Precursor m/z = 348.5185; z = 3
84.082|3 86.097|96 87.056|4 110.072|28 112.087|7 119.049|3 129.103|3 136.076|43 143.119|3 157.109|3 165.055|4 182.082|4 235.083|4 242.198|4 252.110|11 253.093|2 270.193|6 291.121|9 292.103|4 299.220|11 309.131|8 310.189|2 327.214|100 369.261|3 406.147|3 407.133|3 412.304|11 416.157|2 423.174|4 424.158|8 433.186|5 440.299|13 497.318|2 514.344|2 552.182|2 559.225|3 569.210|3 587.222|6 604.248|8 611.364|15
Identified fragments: 182.082 is y1 +Y, 433.186 is y3 +HN, 604.248 is y5 +GN, 270.193 is b2 +RL, 327.214 is b3 +G, 440.299 is b4 +L, 497.318 is b5 +G, 611.364 is b6 +N, 416.157 is y3-NH3, 587.222 is y5-NH3, 310.189 is b3-NH3, 242.198 is a2, 299.220 is a3, 412.304 is a4, 252.110 is internal-NH, 309.131 is internal-GNH, 423.174 is internal-GNHN, 86.097 is imm. L/I, 87.056 is imm. N, 110.072 is imm. H, 112.087 is imm. R-NH3, 136.076 is imm. Y
Leading candidate: RLGLGNHNY (99%)
Modified residues: none | Formula: C45H70N16O13 | Theoretical neutral mass: 1042.5308 Da | Share of listed intensity explained: 86% | Bonds covered: 6 of 8 | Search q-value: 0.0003 | Species: Homo sapiens | Observed mass: 1042.534 Da | Stretches of unproven order: R1-L2, H7-N8

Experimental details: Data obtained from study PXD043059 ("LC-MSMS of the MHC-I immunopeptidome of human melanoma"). In terms of species, the sample is from Homo sapiens. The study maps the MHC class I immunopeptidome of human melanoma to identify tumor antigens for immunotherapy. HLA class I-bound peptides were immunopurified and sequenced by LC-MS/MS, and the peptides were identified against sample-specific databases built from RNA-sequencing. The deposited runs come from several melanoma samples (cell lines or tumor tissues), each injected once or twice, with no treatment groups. Recorded for this sample: extract: MHC class I immunoprecipitated peptides. The peptides went into the measurement without being digested by a protease. Instrument for these spectra: orbitrap.